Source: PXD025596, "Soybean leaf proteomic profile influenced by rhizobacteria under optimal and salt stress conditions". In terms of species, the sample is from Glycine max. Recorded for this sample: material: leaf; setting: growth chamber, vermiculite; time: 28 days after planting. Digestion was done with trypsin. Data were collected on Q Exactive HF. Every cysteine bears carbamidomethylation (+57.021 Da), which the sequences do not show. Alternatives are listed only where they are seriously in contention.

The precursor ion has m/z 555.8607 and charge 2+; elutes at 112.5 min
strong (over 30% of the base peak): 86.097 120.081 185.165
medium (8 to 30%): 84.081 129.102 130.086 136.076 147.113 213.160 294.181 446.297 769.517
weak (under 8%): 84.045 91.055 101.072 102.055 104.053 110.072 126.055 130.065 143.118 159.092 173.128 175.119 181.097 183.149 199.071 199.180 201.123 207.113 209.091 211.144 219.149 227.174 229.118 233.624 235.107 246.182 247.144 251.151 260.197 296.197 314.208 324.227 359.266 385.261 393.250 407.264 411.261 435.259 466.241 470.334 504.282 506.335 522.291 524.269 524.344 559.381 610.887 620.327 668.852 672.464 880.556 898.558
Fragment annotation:
immonium E-H2O 84.045
immonium K-NH3 84.081
immonium L/I 86.097
immonium E 102.055
y1-H2O 129.102
y1-NH3 130.086
y1 147.113
internal LS-CO 173.128
internal PL-CO 183.149
a2 185.165
internal LL-CO 199.180
internal LS 201.123
internal PL 211.144
b2 213.160
internal LL 227.174
internal VE 229.118
y2 246.182
a3 314.208
internal PLL 324.227
y3 359.266
y7^2 385.261
internal PLLS 411.261
y4 446.297
internal PLLSL 524.344
y5 559.381
y6 672.464
y7 769.517
y8-H2O 880.556
y8 898.558
Possible peptides:
#1 LVEPLLSLVK	99%
Modifications: none
Chemical formula: C53H95N11O14
Calculated monoisotopic mass: 1109.7060 Da
Explained intensity: 68%
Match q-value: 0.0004